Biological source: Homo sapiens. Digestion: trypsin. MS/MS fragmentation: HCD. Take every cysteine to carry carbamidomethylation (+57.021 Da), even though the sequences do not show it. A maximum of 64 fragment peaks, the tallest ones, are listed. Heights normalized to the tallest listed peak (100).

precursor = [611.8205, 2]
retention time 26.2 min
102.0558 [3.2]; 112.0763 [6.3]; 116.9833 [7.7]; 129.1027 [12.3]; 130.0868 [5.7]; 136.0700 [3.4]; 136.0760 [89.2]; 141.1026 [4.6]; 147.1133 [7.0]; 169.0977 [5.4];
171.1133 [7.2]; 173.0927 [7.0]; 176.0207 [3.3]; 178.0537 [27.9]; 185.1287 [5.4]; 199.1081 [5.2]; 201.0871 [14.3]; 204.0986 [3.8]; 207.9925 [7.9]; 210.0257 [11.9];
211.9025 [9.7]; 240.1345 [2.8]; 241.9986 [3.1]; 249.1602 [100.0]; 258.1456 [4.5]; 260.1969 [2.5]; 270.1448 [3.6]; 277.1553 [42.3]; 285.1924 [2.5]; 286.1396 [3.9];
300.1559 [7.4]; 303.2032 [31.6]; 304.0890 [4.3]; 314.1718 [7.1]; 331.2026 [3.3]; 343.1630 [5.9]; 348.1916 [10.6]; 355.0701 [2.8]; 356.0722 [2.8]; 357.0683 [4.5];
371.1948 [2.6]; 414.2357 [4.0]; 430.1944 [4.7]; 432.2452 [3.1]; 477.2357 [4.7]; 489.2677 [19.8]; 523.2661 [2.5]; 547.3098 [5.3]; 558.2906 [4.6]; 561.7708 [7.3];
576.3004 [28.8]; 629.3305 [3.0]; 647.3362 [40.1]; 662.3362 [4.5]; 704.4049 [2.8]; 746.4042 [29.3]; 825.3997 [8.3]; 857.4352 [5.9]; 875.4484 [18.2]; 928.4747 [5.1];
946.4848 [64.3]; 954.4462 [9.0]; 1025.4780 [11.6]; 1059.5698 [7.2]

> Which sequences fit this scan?
YLAEVASGEK[Formyl]K (highly likely)

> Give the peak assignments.
y1	147.11
y2	303.20
y3	432.25
y4	489.27
y7	746.40
y8	875.45
y9	946.48
y10	1059.57
b2	277.16
b3	348.19
b4	477.24
b5	576.30
b6	647.34
y1-H2O	129.10
y1-NH3	130.09
y2-H2O	285.19
y3-H2O	414.24
y8-H2O	857.44
y9-H2O	928.47
b5-H2O	558.29
b6-H2O	629.33
a2	249.16
VA internal	171.11
AE-CO internal	173.09
LA internal	185.13
AE internal	201.09
VAS-H2O internal	240.13
VAS internal	258.15
EK[Formyl] internal	286.14
AEV internal	300.16
LAE internal	314.17
GEK[Formyl] internal	343.16
AEVA internal	371.19
SGEK[Formyl] internal	430.19
E immonium	102.06
Y immonium	136.08

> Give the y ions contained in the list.
y1, y2, y3, y4, y7, y8, y9 and y10.